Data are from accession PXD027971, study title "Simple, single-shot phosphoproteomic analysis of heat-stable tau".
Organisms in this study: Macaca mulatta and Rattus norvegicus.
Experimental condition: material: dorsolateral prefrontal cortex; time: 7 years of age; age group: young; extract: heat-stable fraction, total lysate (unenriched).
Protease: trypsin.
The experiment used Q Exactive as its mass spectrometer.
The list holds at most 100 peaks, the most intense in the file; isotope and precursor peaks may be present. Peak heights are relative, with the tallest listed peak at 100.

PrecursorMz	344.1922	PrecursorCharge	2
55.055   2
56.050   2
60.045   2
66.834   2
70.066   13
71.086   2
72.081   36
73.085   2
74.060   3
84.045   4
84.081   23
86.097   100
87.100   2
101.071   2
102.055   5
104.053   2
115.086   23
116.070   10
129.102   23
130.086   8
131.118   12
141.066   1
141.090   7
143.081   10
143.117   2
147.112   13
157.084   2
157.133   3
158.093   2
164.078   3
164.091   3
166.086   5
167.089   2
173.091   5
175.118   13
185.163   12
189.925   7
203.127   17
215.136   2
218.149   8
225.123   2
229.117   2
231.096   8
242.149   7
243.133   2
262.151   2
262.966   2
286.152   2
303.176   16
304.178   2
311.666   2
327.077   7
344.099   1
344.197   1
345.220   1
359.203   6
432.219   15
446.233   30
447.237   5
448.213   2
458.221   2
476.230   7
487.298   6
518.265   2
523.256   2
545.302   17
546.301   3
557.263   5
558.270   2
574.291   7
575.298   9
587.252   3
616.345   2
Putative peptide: AAVSPSR (0.99)
Modifications: none
Error: -1.9 ppm
Intensity explained: 30%
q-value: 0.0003
Source protein: Uncharacterized protein (A0A5F8AEE2)
Residues: 13-19
Order taken from the database: none
Assignments: 175.118 is y1; 262.151 is y2; 359.203 is y3; 446.233 is y4; 545.302 is y5; 616.345 is y6; 143.081 is b2; 242.149 is b3; 158.093 is y1-NH3; 115.086 is a2; 60.045 is imm. S; 70.066 is imm. P; 72.081 is imm. V; 73.085 is imm. V isotope; 447.237 is y4 isotope; 546.301 is y5 isotope